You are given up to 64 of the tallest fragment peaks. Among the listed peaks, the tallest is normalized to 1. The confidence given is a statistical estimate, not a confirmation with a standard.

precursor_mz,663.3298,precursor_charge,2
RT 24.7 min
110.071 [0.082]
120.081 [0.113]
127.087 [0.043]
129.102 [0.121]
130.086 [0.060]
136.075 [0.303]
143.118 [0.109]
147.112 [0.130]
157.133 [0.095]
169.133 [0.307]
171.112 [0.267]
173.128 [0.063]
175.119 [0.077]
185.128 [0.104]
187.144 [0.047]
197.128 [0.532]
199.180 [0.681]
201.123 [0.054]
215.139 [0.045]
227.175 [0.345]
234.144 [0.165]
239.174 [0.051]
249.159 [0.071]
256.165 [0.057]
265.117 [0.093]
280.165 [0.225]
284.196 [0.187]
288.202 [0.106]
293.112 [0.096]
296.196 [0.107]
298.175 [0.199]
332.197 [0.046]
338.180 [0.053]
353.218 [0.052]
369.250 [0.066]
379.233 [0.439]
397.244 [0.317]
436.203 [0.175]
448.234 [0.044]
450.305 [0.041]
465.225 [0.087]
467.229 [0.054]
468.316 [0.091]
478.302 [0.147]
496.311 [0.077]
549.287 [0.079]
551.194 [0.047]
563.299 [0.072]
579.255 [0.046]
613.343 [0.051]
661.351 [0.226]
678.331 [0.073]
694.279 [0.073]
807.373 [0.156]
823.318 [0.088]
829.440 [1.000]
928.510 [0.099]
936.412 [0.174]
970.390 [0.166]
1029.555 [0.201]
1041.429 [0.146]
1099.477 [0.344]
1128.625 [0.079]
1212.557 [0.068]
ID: LLYEEEISDSK
Certainty: low, 50%
Competing matches: ILYEEEISDSK - low, 50%
Mass alone cannot separate the I and L versions.
Neutral mass: 1324.645 Da
Assigned peaks (best match): 129.102 y1-H2O+; 130.086 y1-NH3+; 136.075 Y immonium; 147.112 y1+; 199.180 a2+; 227.175 b2+; 234.144 y2+; 436.203 y4+; 549.287 y5+; 551.194 internal YEEE; 678.331 y6+; 807.373 y7+; 936.412 y8+; 1099.477 y9+; 1212.557 y10+

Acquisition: The sample is from Arabidopsis thaliana. Experimental condition: material: anthers; time: flower stage 12-15; genotype: QQS overexpression (35S:QQS-Flag); extract: anti-FLAG immunoprecipitation. The digestion used trypsin. Data were collected with HCD fragmentation on LTQ.